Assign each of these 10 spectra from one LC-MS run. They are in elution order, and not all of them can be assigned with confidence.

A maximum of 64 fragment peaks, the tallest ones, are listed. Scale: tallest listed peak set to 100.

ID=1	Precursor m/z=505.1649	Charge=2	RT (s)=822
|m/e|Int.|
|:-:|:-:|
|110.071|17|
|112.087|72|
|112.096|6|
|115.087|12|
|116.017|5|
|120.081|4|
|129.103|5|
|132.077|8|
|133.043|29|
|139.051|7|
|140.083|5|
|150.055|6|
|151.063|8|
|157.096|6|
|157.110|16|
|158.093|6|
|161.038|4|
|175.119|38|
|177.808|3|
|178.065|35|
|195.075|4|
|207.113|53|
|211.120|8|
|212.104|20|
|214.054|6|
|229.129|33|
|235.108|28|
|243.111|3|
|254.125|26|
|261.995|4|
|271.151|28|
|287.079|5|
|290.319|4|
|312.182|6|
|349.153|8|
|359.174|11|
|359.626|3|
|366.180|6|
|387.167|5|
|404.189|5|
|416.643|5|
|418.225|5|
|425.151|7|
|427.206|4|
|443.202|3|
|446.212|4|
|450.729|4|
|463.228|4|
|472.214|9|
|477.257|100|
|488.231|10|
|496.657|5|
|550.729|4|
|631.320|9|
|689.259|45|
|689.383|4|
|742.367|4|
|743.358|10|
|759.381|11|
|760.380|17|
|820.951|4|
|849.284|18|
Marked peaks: 175.12 is y1 +R, 312.18 is y2 +H, 472.21 is y3 +C(cam), 689.26 is y5 +GC(cam), 849.28 is y6 +C(cam), 425.15 is y6^2, 157.11 is y1-H2O, 158.09 is y1-NH3, 416.64 is y6-NH3^2, 133.04 is a1, 496.66 is precursor-NH3^2, 110.07 is H immonium, 112.09 is R-NH3 immonium
Rank 1: C(cam)C(cam)GC(cam)C(cam)HR (confident, 98%)
Protein match: Hepcidin (HAMP, P81172); Residues: 69-75; Termini: one end was not made by the enzyme

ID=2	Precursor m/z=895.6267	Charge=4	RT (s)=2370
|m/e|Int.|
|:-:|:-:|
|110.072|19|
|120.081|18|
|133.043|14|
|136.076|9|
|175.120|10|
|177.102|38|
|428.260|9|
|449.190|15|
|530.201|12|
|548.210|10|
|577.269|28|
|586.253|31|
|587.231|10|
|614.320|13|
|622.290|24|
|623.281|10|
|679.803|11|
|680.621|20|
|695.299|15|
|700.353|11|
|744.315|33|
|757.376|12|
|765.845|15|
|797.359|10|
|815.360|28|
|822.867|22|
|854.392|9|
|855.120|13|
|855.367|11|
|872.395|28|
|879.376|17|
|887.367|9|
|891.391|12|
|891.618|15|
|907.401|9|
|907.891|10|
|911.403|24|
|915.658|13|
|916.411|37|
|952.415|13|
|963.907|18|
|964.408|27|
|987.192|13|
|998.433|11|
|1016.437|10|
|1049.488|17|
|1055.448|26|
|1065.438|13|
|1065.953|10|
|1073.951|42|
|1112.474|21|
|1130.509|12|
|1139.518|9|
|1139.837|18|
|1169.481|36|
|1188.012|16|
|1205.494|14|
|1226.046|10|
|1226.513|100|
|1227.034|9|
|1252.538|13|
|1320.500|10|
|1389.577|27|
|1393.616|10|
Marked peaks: 175.12 is y1 +R, 449.19 is y3 +NC(cam), 586.25 is y4 +H, 744.32 is y6 +GT, 815.36 is y7 +A, 916.41 is y8 +T, 1205.49 is y10 +EC(cam), 1320.50 is y11 +D, 887.37 is y22^3, 700.35 is b6, 757.38 is b7 +G, 1049.49 is b9 +YE, 1393.62 is b12 +QSE, 765.85 is b13^2 +H, 822.87 is b14^2 +N, 872.40 is b15^2 +V, 952.42 is b16^2 +C(cam), 1016.44 is b17^2 +Q, 1073.95 is b18^2 +D, 1130.51 is b19^2 +I, 1188.01 is b20^2 +D, 1252.54 is b21^2 +E, 797.36 is y7-H2O, 530.20 is y9-NH3^2, 1065.44 is b18-NH3^2, 110.07 is H immonium, 133.04 is C(cam) immonium, 136.08 is Y immonium
Rank 1: RIQC(cam)AAGYEQSEHNVC(cam)QDIDEC(cam)TAGTHNC(cam)R (confident, 99%)
Protein match: EGF-containing fibulin-like extracellular matrix protein 1 (EFEMP1, Q12805); Residues: 156-185; Termini: one end was not made by the enzyme

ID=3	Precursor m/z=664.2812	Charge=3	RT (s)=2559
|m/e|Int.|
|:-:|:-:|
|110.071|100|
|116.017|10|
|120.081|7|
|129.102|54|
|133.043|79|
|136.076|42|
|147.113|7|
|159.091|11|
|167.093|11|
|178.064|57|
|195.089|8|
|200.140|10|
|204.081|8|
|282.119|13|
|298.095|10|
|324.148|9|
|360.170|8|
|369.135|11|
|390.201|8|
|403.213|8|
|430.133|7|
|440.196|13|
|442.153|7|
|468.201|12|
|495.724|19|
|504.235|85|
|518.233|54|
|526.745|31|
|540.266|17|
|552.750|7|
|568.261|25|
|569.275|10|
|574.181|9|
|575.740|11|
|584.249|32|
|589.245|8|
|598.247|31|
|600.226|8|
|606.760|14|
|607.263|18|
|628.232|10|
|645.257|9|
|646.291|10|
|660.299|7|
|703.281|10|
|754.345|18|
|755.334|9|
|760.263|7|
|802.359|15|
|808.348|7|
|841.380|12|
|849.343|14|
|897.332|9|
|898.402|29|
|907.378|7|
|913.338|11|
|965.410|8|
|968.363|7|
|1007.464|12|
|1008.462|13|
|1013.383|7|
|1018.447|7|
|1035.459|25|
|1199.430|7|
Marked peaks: 147.11 is y1 +K, 390.20 is y3 +NE, 913.34 is y7, 703.28 is b5, 802.36 is b6 +V, 965.41 is b7 +Y, 129.10 is y1-H2O, 849.34 is b13-H2O^2, 110.07 is H immonium, 133.04 is C(cam) immonium, 136.08 is Y immonium
Rank 1: YLHC(cam)EVYLC(cam)DTM(ox)NEK (possible, 55%); alternatively none of these (possible, 45%)

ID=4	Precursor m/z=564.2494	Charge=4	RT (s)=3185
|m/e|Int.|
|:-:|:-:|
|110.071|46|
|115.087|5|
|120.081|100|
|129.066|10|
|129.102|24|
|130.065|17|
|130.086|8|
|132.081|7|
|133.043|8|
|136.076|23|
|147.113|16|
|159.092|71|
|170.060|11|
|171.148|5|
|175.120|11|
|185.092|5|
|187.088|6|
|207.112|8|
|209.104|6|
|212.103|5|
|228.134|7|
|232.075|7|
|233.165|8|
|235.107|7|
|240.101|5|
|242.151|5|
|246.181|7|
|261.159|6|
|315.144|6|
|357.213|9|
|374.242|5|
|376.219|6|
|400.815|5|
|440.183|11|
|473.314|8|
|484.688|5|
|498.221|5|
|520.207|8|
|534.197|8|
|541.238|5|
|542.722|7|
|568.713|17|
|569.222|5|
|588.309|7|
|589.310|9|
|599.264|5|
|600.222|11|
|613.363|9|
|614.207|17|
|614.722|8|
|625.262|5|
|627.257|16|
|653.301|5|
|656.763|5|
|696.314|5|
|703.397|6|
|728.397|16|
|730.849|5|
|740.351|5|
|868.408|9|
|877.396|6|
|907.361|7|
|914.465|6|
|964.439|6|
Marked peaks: 147.11 is y1 +K, 246.18 is y2 +V, 374.24 is y3 +Q, 473.31 is y4 +V, 613.36 is y6 +AS(-h2o), 728.40 is y7 +D, 914.47 is y8 +W, 232.08 is b2 +AC(cam), 907.36 is b8, 534.20 is b9^2 +C(cam), 614.21 is b10^2 +C(cam), 129.10 is y1-H2O, 130.09 is y1-NH3, 357.21 is y3-NH3, 110.07 is H immonium, 133.04 is C(cam) immonium, 159.09 is W immonium
Rank 1: AC(cam)AHWSGHC(cam)C(cam)LWDAS(-h2o)VQVK (likely, 75%); alternatively AC(cam)AHWSGHC(cam)C(cam)LWD(-h2o)ASVQVK (unlikely, 10%); alternatively none of these (unlikely, 15%)
Protein match: Uromodulin (UMOD, P07911); Residues: 247-265

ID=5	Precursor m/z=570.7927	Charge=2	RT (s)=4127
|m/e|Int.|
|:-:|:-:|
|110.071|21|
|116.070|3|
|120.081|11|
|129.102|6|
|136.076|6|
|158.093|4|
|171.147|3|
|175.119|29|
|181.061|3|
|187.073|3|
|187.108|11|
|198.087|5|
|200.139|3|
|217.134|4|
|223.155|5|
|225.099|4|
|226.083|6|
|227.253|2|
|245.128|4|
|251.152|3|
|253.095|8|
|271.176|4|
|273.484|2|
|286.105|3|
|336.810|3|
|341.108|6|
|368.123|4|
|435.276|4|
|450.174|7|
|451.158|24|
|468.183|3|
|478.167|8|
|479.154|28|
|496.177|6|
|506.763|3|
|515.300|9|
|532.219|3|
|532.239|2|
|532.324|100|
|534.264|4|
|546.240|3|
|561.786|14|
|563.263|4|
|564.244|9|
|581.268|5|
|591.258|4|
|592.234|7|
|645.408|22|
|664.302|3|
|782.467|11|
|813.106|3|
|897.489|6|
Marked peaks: 175.12 is y1 +R, 435.28 is y3 +FL, 532.32 is y4 +P, 645.41 is y5 +I, 782.47 is y6 +H, 897.49 is y7 +D, 506.76 is y8^2 +D, 496.18 is b4, 158.09 is y1-NH3, 271.18 is y2-NH3, 515.30 is y4-NH3, 226.08 is b2-H2O, 341.11 is b3-H2O, 478.17 is b4-H2O, 479.15 is b4-NH3, 592.23 is b5-NH3, 468.18 is a4, 561.79 is precursor-H2O^2, 217.13 is internal-PF-CO, 223.16 is internal-HI-CO, 225.10 is internal-DH-CO, 245.13 is internal-PF, 251.15 is internal-HI, 253.10 is internal-DH, 368.12 is internal-DDH, 110.07 is H immonium, 120.08 is F immonium
Rank 1: QDDHIPFLR (confident, 99%)
Protein match: Glutaminyl-peptide cyclotransferase (QPCT, Q16769); Residues: 304-312; Termini: one end was not made by the enzyme

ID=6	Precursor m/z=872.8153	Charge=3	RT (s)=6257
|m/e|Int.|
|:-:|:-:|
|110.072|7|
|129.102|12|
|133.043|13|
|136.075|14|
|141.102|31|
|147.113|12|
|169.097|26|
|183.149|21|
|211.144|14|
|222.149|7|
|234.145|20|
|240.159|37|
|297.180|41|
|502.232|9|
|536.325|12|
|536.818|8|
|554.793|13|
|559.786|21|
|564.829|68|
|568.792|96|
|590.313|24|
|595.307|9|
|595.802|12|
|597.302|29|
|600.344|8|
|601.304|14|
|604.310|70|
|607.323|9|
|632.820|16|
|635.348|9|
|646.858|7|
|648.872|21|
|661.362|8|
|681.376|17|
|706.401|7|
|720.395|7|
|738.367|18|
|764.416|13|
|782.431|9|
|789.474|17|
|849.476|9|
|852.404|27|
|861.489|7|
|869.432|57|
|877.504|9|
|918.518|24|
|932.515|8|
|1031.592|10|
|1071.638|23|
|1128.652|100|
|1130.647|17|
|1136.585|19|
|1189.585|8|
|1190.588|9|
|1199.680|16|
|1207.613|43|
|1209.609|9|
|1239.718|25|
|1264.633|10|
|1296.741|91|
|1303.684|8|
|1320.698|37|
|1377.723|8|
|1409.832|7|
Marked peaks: 1199.68 is y11, 600.34 is y11^2, 918.52 is y16^2, 1190.59 is b11, 595.80 is b11^2, 1303.68 is b12 +L, 595.31 is b6-NH3, 110.07 is H immonium, 133.04 is C(cam) immonium
Rank 1: VAEVRGPAHC(cam)LLLGERVALNTLAR isolated at M+1 (possible, 45%); alternatively none of these (possible, 55%)

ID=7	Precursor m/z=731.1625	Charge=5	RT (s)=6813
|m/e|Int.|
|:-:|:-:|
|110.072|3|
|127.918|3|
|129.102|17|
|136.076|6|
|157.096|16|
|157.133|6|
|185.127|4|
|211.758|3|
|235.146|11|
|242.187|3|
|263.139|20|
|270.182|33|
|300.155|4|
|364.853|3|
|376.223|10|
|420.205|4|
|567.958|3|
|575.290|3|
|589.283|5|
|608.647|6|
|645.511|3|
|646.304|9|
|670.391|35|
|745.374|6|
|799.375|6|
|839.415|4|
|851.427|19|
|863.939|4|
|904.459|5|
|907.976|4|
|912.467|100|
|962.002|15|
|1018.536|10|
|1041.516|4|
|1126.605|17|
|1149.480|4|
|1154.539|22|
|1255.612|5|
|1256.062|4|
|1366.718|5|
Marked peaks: 589.28 is y5, 646.30 is y6 +G, 745.37 is y7 +V, 185.13 is b2 +AL, 300.16 is b3 +D, 799.38 is b15^2, 129.10 is y1-H2O, 157.13 is a2, 110.07 is H immonium, 136.08 is Y immonium
Rank 1: ALDPDTGPNTLHTYTLSPSEHFALDVIVGPDETK isolated at M+1 (possible, 60%); alternatively none of these (possible, 40%)

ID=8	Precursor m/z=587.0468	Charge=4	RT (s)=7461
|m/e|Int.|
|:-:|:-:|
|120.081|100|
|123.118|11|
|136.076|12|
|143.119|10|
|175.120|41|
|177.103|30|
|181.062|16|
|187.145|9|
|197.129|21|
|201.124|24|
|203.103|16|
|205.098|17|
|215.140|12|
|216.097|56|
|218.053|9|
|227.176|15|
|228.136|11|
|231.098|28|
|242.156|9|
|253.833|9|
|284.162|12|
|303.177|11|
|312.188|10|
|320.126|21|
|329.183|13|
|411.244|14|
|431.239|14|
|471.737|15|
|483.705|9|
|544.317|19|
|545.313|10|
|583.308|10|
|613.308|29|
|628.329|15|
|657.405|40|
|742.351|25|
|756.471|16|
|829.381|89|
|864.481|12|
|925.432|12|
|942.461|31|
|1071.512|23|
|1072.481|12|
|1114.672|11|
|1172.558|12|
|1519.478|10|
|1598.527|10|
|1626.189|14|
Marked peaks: 175.12 is y1 +R, 411.24 is y3 +VH, 613.31 is y5 +SD, 742.35 is y6 +E, 829.38 is y7 +S, 942.46 is y8 +L, 471.74 is y8^2, 1071.51 is y9 +E, 1172.56 is y10 +T, 216.10 is b2 +SQ, 329.18 is b3 +I, 628.33 is b6 +LEG, 925.43 is y8-NH3, 177.10 is internal-GF-CO, 187.15 is internal-LT-CO, 197.13 is internal-LT-H2O, 201.12 is internal-LS, 203.10 is internal-TE-CO, 205.10 is internal-GF, 215.14 is internal-LT, 227.18 is internal-IL, 228.14 is internal-GLG, 231.10 is internal-TE, 320.13 is internal-GFN(deam), 120.08 is F immonium
Rank 1: SQILEGLGFN(deam)LTELSESDVHR (probable, 85%); alternatively none of these (unlikely, 15%)
Protein match: Kallistatin (SERPINA4, P29622); Residues: 99-119

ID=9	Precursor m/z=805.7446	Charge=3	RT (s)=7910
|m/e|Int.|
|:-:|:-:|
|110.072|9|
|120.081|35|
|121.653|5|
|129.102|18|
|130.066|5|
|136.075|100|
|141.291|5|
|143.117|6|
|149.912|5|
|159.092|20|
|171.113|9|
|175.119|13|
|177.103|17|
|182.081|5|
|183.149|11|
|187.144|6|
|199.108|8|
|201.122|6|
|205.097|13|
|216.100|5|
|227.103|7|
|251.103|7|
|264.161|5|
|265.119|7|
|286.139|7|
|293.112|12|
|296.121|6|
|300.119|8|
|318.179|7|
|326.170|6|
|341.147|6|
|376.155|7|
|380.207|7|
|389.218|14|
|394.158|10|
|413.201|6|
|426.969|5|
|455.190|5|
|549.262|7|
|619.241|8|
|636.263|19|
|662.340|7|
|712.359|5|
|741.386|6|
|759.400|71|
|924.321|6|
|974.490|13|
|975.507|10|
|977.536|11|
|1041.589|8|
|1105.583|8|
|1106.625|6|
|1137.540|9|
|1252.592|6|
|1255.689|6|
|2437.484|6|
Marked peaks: 175.12 is y1 +R, 549.26 is y5, 662.34 is y6 +I, 759.40 is y7 +P, 380.21 is y7^2, 974.49 is y9 +SQ, 1252.59 is y11 +N(deam)Y, 205.10 is b2 +GF, 318.18 is b3 +L, 389.22 is b4 +A, 741.39 is y7-H2O, 177.10 is a2, 143.12 is internal-VA-CO, 171.11 is internal-VA, 201.12 is internal-TV, 216.10 is internal-SQ, 251.10 is internal-YS, 286.14 is internal-AVN(deam), 120.08 is F immonium, 136.08 is Y immonium
Rank 1: GFLALYQTVAVN(deam)YSQPISEASR (probable, 85%); alternatively none of these (unlikely, 15%)
Protein match: Complement C1r subcomponent-like protein (C1RL, Q9NZP8); Residues: 155-176

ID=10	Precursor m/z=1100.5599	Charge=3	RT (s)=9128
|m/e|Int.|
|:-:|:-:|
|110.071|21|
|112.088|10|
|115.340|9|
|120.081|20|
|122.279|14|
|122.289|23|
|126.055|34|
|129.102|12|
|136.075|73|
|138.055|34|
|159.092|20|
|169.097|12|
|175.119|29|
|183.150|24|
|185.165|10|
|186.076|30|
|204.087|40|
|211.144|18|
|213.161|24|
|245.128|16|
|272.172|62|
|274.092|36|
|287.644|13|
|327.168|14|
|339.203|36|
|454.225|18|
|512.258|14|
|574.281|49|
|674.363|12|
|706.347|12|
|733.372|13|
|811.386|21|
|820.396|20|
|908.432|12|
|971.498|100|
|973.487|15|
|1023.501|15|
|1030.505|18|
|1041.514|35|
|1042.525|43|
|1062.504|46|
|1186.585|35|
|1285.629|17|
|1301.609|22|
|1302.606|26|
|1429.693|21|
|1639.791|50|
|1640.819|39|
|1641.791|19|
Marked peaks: 175.12 is y1 +R, 272.17 is y2 +P, 971.50 is y8, 1042.53 is y9 +A, 1186.59 is y11 +GS, 1301.61 is y12 +N(deam), 1429.69 is y13 +Q, 1639.79 is y15 +PL, 820.40 is y15^2, 213.16 is b2 +VL, 1041.51 is b10, 1285.63 is b12 +PF, 706.35 is y13-H2O^2, 1023.50 is b10-H2O, 185.17 is a2, 169.10 is internal-AP, 183.15 is internal-PL-CO, 211.14 is internal-PL, 245.13 is internal-PF, 339.20 is internal-PLQ, 454.23 is internal-PLQN(deam), 112.09 is R-NH3 immonium, 120.08 is F immonium, 136.08 is Y immonium, 1302.61 is y12 isotope
Rank 1: VLVLDANDNSPFVLYPLQN(deam)GSAPC(cam)TELVPR (probable, 90%)

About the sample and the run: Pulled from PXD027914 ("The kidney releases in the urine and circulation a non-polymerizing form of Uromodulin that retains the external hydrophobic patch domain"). Derived from Homo sapiens. Sample conditions: material: urine; method: Orbitrap Exploris 480, FAIMS 3 compensation voltages, 180 min gradient. The proteins had been digested by trypsin. Fragmentation was carried out by HCD.